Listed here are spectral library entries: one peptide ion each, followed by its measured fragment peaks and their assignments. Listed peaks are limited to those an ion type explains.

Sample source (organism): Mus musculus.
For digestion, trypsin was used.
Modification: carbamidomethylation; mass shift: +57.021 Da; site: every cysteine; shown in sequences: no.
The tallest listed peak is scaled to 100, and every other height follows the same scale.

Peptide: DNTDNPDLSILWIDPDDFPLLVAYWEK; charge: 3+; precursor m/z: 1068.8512
1707.826: 22 = y(14) / 1592.800: 43 = y(13)
1495.749: 7 = y(12) / 1380.724: 10 = y(11)
1265.688: 20 = y(10) / 1198.558: 20 = b(11)
1181.533: 13 = b(11)-NH3 / 1180.550: 9 = b(11)-H2O
1118.623: 93 = y(9) / 1085.470: 10 = b(10)
1021.575: 8 = y(8) / 955.370: 11 = b(9)-NH3
954.378: 13 = b(9)-H2O / 908.486: 21 = y(7)
885.352: 14 = b(8) / 796.902: 16 = y(13)^2+
795.403: 35 = y(6) / 755.241: 7 = b(7)-NH3
696.334: 52 = y(5) / 639.373: 9 = internal PDLSIL
625.297: 26 = y(4) / 560.193: 12 = b(5)
559.814: 7 = y(9)^2+ / 543.163: 10 = b(5)-NH3
494.334: 7 = internal PLLVA / 475.182: 18 = internal PDDF
462.233: 24 = y(3) / 443.140: 25 = internal DPDD
423.294: 7 = internal PLLV / 415.198: 16 = internal WID
331.124: 12 = b(3) / 328.113: 47 = internal DPD
326.170: 9 = internal PDL / 324.228: 12 = internal PLL
300.170: 22 = internal LW / 276.155: 12 = y(2)
272.176: 20 = internal LW-CO / 258.144: 7 = y(2)-H2O
230.077: 15 = b(2) / 213.087: 21 = internal PD
211.143: 13 = internal PL / 185.092: 7 = internal PD-CO
183.149: 10 = internal PL-CO / 159.092: 100 = imm. W
147.113: 8 = y(1) / 120.081: 8 = imm. F
Confidence: high

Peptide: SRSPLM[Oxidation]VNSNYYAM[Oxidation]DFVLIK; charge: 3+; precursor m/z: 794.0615
1265.589: 16 = b(11) / 1115.580: 26 = y(9)
1102.525: 23 = b(10) / 1051.588: 14 = y(9)-CH4SO
952.517: 40 = y(8) / 901.461: 18 = b(8)
881.479: 14 = y(7) / 787.411: 21 = b(7)
759.416: 13 = a(7) / 734.444: 10 = y(6)
688.346: 40 = b(6) / 633.301: 20 = b(11)^2+
619.417: 11 = y(5) / 541.309: 25 = b(5)
472.350: 10 = y(4) / 373.283: 24 = y(3)
344.676: 17 = b(6)^2+ / 310.212: 20 = y(5)^2+
260.198: 15 = y(2) / 187.144: 87 = y(3)^2+
147.113: 32 = y(1) / 136.076: 100 = imm. Y
130.086: 18 = y(1)-NH3 / 129.102: 27 = y(1)-H2O
120.081: 19 = imm. F
Confidence: high

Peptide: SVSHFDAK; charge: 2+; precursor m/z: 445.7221
704.336: 40 = y(6) / 673.294: 15 = b(6)
617.303: 9 = y(5) / 487.192: 23 = internal SHFD
480.246: 14 = y(4) / 372.168: 7 = internal SHF
352.674: 17 = y(6)^2+ / 333.177: 7 = y(3)
218.150: 45 = y(2) / 201.123: 8 = y(2)-NH3
200.139: 12 = y(2)-H2O / 187.108: 17 = b(2)
169.097: 9 = b(2)-H2O / 159.113: 84 = a(2)
147.113: 50 = y(1) / 130.086: 28 = y(1)-NH3
129.102: 100 = y(1)-H2O / 120.081: 10 = imm. F
110.072: 32 = imm. H
Confidence: high

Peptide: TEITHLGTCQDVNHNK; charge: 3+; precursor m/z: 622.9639
1285.592: 12 = y(11) / 1155.486: 12 = y(10)-NH3
837.383: 10 = y(7)-NH3 / 835.424: 11 = b(8)-H2O
818.896: 28 = y(14)^2+ / 810.384: 15 = y(14)-NH3^2+
762.854: 21 = y(13)^2+ M+1 / 762.352: 16 = y(13)^2+
726.352: 26 = y(6) / 711.831: 24 = y(12)^2+
709.319: 10 = y(6)-NH3 / 703.315: 10 = y(12)-NH3^2+
643.301: 10 = y(11)^2+ / 611.324: 23 = y(5)
594.297: 10 = y(5)-NH3 / 512.259: 22 = y(4)
398.215: 22 = y(3) / 352.198: 34 = internal ITH
334.185: 12 = internal ITH-H2O / 261.155: 27 = y(2)
231.097: 85 = b(2) / 203.102: 100 = a(2)
147.113: 18 = y(1) / 133.043: 13 = imm. C(cam)
129.102: 78 = y(1)-H2O / 110.071: 46 = imm. H
101.071: 19 = imm. Q
Confidence: high

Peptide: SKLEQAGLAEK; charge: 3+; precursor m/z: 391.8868
699.362: 6 = y(7)-NH3 / 588.336: 18 = y(6)
586.317: 7 = b(5) / 517.298: 45 = y(5)
460.277: 14 = y(4) / 458.262: 11 = b(4)
440.251: 9 = b(4)-H2O / 371.191: 6 = internal LEQ
353.181: 6 = internal LEQ-H2O / 347.192: 47 = y(3)
329.220: 8 = b(3) / 311.206: 10 = b(3)-H2O
276.155: 18 = y(2) / 258.145: 21 = y(2)-H2O
242.150: 16 = internal AGL / 216.134: 14 = b(2)
147.113: 71 = y(1) / 130.086: 28 = y(1)-NH3
129.102: 100 = y(1)-H2O / 102.055: 19 = imm. E
101.071: 14 = imm. Q
Confidence: high